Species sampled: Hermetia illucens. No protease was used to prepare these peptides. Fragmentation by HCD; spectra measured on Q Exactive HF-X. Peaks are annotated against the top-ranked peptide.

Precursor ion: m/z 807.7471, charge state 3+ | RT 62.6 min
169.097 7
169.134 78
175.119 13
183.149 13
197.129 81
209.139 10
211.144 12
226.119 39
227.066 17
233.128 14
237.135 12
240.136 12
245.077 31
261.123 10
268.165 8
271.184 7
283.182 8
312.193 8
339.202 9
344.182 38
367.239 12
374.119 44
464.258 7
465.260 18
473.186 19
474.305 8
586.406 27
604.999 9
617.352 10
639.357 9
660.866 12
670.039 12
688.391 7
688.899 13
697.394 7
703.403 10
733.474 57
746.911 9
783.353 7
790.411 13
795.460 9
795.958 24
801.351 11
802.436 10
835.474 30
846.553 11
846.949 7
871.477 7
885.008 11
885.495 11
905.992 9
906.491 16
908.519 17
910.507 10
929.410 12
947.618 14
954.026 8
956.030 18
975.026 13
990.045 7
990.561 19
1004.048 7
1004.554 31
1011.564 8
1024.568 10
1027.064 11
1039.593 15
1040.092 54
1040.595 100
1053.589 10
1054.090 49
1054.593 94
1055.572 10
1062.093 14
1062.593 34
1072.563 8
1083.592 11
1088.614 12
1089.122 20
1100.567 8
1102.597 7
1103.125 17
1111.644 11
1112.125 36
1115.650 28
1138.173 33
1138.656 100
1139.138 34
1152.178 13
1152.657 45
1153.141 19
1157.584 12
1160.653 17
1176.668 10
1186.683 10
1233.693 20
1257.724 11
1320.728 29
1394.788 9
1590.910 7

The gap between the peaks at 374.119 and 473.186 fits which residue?
Between the peaks lies a gap of 99.067, matching valine (V), for which the residue mass is 99.068.

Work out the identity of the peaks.
175.119 y(1)
586.406 y(5)
733.474 y(6)
367.239 y(6)²⁺
846.553 y(7)
474.305 y(8)²⁺
1176.668 y(11)
1233.693 y(12)
617.352 y(12)²⁺
1320.728 y(13)
660.866 y(13)²⁺
746.911 y(15)²⁺
910.507 y(18)²⁺
975.026 y(19)²⁺
1024.568 y(20)²⁺
245.077 b(2)
374.119 b(3)
473.186 b(4)
929.410 b(8)
802.436 y(16)-NH3²⁺
227.066 b(2)-H2O
783.353 b(7)-H2O

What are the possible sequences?
[+42.0106]-SDEVEKAQTASGGGDTIFGKILR
Match probability: 99%

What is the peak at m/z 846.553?
The m/z 846.553 peak is y(7), meaning the last 7 residues (IFGKILR), charge 1+.

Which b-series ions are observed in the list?
b2, b3, b4 and b8.

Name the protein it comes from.
HIT domain-containing protein (HERILL_LOCUS5929, A0A7R8ULV1), residues 2 to 24.

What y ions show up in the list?
y1, y5, y6, y7, y8, y11, y12, y13, y15, y18, y19 and y20.